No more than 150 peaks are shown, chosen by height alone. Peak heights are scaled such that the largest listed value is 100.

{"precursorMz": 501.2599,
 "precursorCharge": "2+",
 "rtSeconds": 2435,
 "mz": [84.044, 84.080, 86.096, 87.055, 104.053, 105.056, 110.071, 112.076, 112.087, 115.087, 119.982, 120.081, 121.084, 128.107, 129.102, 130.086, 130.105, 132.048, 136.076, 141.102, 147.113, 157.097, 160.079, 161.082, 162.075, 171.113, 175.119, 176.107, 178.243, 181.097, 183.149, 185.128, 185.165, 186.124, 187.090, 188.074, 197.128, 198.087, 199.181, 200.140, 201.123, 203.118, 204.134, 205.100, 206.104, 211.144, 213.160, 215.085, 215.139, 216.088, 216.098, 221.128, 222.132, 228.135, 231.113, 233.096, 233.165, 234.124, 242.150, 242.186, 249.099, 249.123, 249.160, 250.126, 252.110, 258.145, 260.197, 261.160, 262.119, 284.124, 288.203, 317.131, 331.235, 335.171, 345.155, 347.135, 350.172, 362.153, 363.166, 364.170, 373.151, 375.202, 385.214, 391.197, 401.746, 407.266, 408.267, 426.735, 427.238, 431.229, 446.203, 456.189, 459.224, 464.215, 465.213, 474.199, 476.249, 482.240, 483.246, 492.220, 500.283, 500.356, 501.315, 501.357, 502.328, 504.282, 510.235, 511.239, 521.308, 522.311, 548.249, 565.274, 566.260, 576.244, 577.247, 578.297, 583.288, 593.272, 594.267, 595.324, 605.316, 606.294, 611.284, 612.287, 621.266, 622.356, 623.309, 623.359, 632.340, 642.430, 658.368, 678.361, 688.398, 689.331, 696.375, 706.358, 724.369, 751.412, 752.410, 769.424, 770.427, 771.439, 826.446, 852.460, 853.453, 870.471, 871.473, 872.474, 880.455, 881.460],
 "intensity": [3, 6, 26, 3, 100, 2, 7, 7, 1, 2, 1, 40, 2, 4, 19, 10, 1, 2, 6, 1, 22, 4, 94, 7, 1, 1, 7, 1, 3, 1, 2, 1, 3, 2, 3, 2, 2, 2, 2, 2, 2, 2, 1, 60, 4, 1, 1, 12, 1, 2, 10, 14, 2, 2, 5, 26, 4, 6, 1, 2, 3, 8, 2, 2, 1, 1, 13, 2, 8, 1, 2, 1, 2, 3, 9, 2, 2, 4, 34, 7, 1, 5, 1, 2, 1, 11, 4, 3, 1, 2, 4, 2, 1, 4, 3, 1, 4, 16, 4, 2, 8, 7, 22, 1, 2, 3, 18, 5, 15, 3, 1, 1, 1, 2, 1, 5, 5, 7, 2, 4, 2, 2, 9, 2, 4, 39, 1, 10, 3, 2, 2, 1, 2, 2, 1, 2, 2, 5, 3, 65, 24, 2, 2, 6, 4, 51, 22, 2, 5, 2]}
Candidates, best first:
1. MTFTNFIK, 99%
Mass error: +0.1 ppm | Share of listed intensity explained: 68% | Backbone bonds with an ion: 7 of 7 | Residues whose order the peaks leave open: none
Peak assignments: 147.11: y1 | 260.20: y2 | 407.27: y3 | 521.31: y4 | 261.16: y4^2 | 622.36: y5 | 769.42: y6 | 385.21: y6^2 | 870.47: y7 | 233.10: b2 | 129.10: y1-18 | 130.09: y1-17 | 242.19: y2-18 | 504.28: y4-17 | 751.41: y6-18 | 852.46: y7-18 | 426.74: y7-18^2 | 215.09: b2-18 | 362.15: b3-18 | 205.10: a2 | 198.09: int. TN-18 | 216.10: int. TN | 221.13: int. TF-28 | 231.11: int. TF-18 | 234.12: int. NF-28 | 249.12: int. TF | 262.12: int. NF | 345.16: int. FTN-18 | 350.17: int. TFT | 363.17: int. FTN | 375.20: int. NFI | 464.22: int. TFTN | 476.25: int. TNFI | 510.24: int. FTNF | 84.08: K-17 immonium | 86.10: L/I immonium | 87.06: N immonium | 104.05: M immonium | 120.08: F immonium | 105.06: M immonium 13C | 121.08: F immonium 13C | 130.11: y1-18 13C | 206.10: a2 13C | 216.09: b2-18 13C | 222.13: int. TF-28 13C | 250.13: int. TF 13C | 364.17: int. FTN 13C | 408.27: y3 13C | 427.24: y7-18^2 13C | 511.24: int. FTNF 13C | 522.31: y4 13C | 623.36: y5 13C | 752.41: y6-18 13C | 770.43: y6 13C | 871.47: y7 13C | 872.47: y7 13C2

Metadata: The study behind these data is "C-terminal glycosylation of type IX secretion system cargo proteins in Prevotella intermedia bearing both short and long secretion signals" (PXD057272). Species sampled: Prevotella intermedia ATCC 25611 = DSM 20706. Sample conditions: strain: ATCC 25611; medium: brain-heart infusion and tryptic soy broth with hemin, vitamin K and cysteine; time: 24 h growth. The proteins were cleaved with trypsin. Which instrument? Orbitrap Fusion Lumos.